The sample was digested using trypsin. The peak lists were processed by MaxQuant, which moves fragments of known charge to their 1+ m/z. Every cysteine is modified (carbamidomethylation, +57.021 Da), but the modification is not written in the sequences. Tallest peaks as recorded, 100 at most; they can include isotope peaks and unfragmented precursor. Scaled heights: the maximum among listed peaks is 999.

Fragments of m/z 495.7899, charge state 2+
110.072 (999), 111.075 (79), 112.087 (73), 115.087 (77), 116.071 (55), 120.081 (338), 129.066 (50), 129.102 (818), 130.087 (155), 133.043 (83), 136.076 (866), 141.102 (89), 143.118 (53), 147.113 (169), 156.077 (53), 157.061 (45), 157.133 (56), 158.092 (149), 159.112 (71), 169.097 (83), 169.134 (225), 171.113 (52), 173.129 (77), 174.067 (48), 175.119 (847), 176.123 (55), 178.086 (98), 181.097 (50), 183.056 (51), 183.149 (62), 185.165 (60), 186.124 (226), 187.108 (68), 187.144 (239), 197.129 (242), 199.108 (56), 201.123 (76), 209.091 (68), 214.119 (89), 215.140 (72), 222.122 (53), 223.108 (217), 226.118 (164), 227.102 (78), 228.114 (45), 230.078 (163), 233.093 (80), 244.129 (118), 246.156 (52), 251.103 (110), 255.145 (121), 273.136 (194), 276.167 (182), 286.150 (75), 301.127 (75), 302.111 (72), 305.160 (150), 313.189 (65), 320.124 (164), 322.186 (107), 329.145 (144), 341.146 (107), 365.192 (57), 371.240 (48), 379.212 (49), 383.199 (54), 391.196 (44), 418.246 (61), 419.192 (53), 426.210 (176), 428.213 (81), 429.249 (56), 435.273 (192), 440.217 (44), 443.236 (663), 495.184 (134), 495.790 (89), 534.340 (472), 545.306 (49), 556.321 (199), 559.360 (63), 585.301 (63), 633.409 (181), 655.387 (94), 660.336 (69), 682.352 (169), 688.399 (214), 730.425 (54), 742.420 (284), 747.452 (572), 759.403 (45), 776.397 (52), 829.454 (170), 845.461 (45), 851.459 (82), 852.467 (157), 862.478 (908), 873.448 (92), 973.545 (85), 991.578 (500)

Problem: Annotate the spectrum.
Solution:
mz,ion
175.12,y(1)
322.19,y(2)
435.27,y(3)
534.34,y(4)
633.41,y(5)
747.45,y(6)
862.48,y(7)
244.13,b(2)
158.09,y(1)-NH3
305.16,y(2)-NH3
418.25,y(3)-NH3
730.43,y(6)-NH3
226.12,b(2)-H2O
227.10,b(2)-NH3
341.15,b(3)-NH3
440.22,b(4)-NH3
495.79,precursor 2+
313.19,int(NVV)
329.15,int(DNV)
428.21,int(DNVV)
112.09,Imm-R-NH3
120.08,Imm-F
176.12,y(1) 13C

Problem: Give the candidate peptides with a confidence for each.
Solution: KDNVVIFR
Estimated probability: 0.99

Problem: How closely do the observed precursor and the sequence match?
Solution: The error is -0.6 ppm, given a calculated m/z of 495.7902.